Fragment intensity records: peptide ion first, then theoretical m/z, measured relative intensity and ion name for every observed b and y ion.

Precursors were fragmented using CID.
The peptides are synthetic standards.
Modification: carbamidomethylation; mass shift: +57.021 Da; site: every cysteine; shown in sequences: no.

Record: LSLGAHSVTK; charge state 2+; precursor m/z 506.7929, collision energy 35
{147.1128, 34} "y1"
{201.1234, 96} "b2"
{248.1605, 139} "y2"
{286.1635, 27} "y5++"
{290.1661, 15} "b6++"
{314.2074, 11} "b3"
{333.6821, 12} "b7++"
{347.2289, 78} "y3"
{350.1928, 79} "y7++"
{371.2289, 39} "b4"
{383.2163, 28} "b8++"
{406.7349, 999} "y8++"
{434.2609, 168} "y4"
{442.2660, 151} "b5"
{450.2509, 615} "y9++"
{571.3198, 293} "y5"
{579.3250, 106} "b6"
{642.3569, 121} "y6"
{666.3569, 78} "b7"
{699.3784, 652} "y7"
{765.4254, 206} "b8"
{812.4625, 352} "y8"
{866.4730, 152} "b9"
{899.4945, 91} "y9"

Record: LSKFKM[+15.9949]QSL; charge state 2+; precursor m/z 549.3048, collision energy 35
{201.1234, 67} "b2"
{219.1339, 60} "y2"
{329.2183, 140} "b3"
{347.1925, 23} "y3"
{376.2122, 18} "b6++"
{385.1993, 29} "y6++"
{440.2415, 133} "b7++"
{449.2468, 836} "y7++"
{476.2867, 301} "b4"
{483.7575, 556} "b8++"
{492.7628, 999} "y8++"
{494.2279, 160} "y4"
{604.3817, 140} "b5"
{622.3229, 230} "y5"
{751.4171, 88} "b6"
{769.3913, 572} "y6"
{879.4757, 93} "b7"
{897.4863, 114} "y7"
{966.5077, 26} "b8"
{984.5182, 46} "y8"

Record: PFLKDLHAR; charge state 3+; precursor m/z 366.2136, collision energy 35
{175.1190, 20} "y1"
{192.1111, 186} "y3++"
{243.6574, 7} "b4++"
{245.1284, 102} "b2"
{246.1561, 164} "y2"
{248.6532, 999} "y4++"
{301.1708, 26} "b5++"
{306.1666, 44} "y5++"
{357.7129, 84} "b6++"
{358.2125, 44} "b3"
{370.2141, 30} "y6++"
{383.2150, 103} "y3"
{426.7561, 642} "y7++"
{461.7609, 8} "b8++"
{486.3075, 33} "b4"
{496.2990, 42} "y4"
{500.2903, 337} "y8++"
{601.3344, 258} "b5"
{611.3260, 95} "y5"
{714.4185, 6} "b6"
{739.4210, 17} "y6"
{852.5050, 1} "y7"

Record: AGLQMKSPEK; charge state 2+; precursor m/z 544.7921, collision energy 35
{242.1499, 312} "b3"
{276.1554, 59} "y2"
{315.1756, 7} "b6++"
{358.6916, 1} "b7++"
{360.1915, 3} "y6++"
{370.2085, 192} "b4"
{373.2082, 492} "y3"
{407.2180, 34} "b8++"
{424.2207, 222} "y7++"
{460.2402, 971} "y4"
{471.7393, 70} "b9++"
{480.7628, 550} "y8++"
{501.2490, 407} "b5"
{509.2735, 443} "y9++"
{588.3351, 506} "y5"
{629.3439, 228} "b6"
{716.3760, 384} "b7"
{719.3756, 999} "y6"
{813.4287, 49} "b8"
{847.4342, 367} "y7"
{942.4713, 534} "b9"
{960.5182, 105} "y8"
{1017.5397, 4} "y9"

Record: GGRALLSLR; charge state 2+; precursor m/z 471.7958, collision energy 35
{175.1190, 623} "y1"
{228.1399, 27} "b5++"
{271.1513, 421} "b3"
{284.6819, 2} "b6++"
{288.2030, 127} "y2"
{301.2052, 7} "y5++"
{328.1979, 22} "b7++"
{336.7238, 3} "y6++"
{342.1884, 88} "b4"
{375.2350, 465} "y3"
{414.7743, 58} "y7++"
{443.2851, 98} "y8++"
{455.2725, 228} "b5"
{488.3191, 599} "y4"
{568.3566, 378} "b6"
{601.4032, 507} "y5"
{655.3886, 490} "b7"
{672.4403, 999} "y6"
{768.4727, 848} "b8"
{828.5414, 3} "y7"
{885.5629, 5} "y8"

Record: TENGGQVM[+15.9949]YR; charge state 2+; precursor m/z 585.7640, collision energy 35
{175.1190, 25} "y1"
{231.0975, 326} "b2"
{338.1823, 285} "y2"
{345.1405, 54} "b3"
{356.6760, 3} "y5++"
{385.1867, 25} "y6++"
{402.1619, 64} "b4"
{413.6974, 41} "y7++"
{459.1834, 23} "b5"
{470.7189, 791} "y8++"
{485.2177, 550} "y3"
{535.2402, 74} "y9++"
{686.3104, 85} "b7"
{712.3447, 172} "y5"
{769.3661, 262} "y6"
{826.3876, 448} "y7"
{833.3458, 82} "b8"
{940.4305, 999} "y8"
{996.4091, 47} "b9"
{1069.4731, 3} "y9"

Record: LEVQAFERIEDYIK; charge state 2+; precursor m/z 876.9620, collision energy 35
{260.1969, 18} "y2"
{342.2024, 12} "b3"
{423.2602, 425} "y3"
{470.2609, 15} "b4"
{487.2587, 19} "b8++"
{533.2824, 2} "y8++"
{538.2871, 116} "y4"
{541.2980, 17} "b5"
{543.8007, 13} "b9++"
{606.8166, 5} "y9++"
{608.3220, 14} "b10++"
{642.3351, 16} "y10++"
{665.8355, 134} "b11++"
{667.3297, 71} "y5"
{688.3665, 18} "b6"
{706.3644, 55} "y11++"
{747.3672, 65} "b12++"
{755.8986, 393} "y12++"
{780.4138, 28} "y6"
{803.9092, 10} "b13++"
{817.4091, 16} "b7"
{820.4199, 42} "y13++"
{936.5149, 102} "y7"
{973.5101, 84} "b8"
{1065.5575, 37} "y8"
{1086.5942, 67} "b9"
{1212.6259, 70} "y9"
{1215.6368, 198} "b10"
{1283.6631, 70} "y10"
{1330.6637, 999} "b11"
{1411.7216, 24} "y11"
{1493.7271, 206} "b12"
{1510.7900, 16} "y12"
{1606.8112, 203} "b13"
{1639.8326, 1} "y13"

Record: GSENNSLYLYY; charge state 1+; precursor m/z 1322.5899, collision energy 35
{388.1463, 2} "b4"
{458.2286, 5} "y3"
{502.1892, 28} "b5"
{589.2213, 21} "b6"
{621.2919, 44} "y4"
{702.3053, 75} "b7"
{734.3760, 37} "y5"
{821.4080, 18} "y6"
{865.3687, 201} "b8"
{935.4509, 23} "y7"
{978.4527, 442} "b9"
{1049.4939, 22} "y8"
{1141.5160, 999} "b10"
{1178.5364, 10} "y9"

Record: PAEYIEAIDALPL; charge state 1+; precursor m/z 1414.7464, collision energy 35
{461.2031, 11} "b4"
{574.2871, 19} "b5"
{641.3868, 4} "y6"
{703.3297, 28} "b6"
{712.4240, 1} "y7"
{774.3668, 44} "b7"
{841.4666, 6} "y8"
{887.4509, 111} "b8"
{954.5506, 3} "y9"
{1002.4778, 87} "b9"
{1073.5150, 450} "b10"
{1117.6140, 1} "y10"
{1186.5990, 999} "b11"
{1246.6565, 7} "y11"
{1283.6519, 40} "b12"
{1317.6936, 2} "y12"